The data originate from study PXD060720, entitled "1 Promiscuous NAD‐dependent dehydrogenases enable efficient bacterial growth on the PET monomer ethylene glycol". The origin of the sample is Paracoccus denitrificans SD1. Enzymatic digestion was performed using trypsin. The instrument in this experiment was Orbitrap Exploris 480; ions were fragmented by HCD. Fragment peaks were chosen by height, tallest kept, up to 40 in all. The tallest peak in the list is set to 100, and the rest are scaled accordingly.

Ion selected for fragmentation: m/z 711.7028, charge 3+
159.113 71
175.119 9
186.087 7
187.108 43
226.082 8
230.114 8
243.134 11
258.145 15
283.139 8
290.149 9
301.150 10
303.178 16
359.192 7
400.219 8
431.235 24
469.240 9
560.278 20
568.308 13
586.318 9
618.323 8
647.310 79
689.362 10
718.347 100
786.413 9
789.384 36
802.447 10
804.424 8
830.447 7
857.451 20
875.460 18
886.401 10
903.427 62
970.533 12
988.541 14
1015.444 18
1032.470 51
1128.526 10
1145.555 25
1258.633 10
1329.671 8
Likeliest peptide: SVATQVFAALLENAASEQGAR, 0.99
Modified residues: none | Mass error: +0.2 ppm | Intensity explained: 95% | Bonds covered: 16 of 20 | Species: Paracoccus denitrificans
Marked peaks:
718.347,y7+
647.310,y6+
159.113,a2+
903.427,y9+
1032.470,y10+
187.108,b2+
789.384,y8+
1145.555,y11+
431.235,y4+
857.451,b9-H2O+
560.278,y5+
875.460,b9+
1015.444,y10-NH3+
303.178,y3+
258.145,b3+
988.541,b10+
568.308,b6-H2O+
970.533,b10-H2O+
243.134,internal LE
886.401,y9-NH3+
1258.633,y12+
301.150,internal ATQ
1128.526,y11-NH3+
786.413,b8-H2O+
469.240,b5-H2O+
175.119,y1+
290.149,internal FAA
586.318,b6+
230.114,internal TQ
1329.671,y13+
400.219,internal VATQ
804.424,b8+
283.139,internal ATQ-H2O
186.087,internal NA
359.192,b4+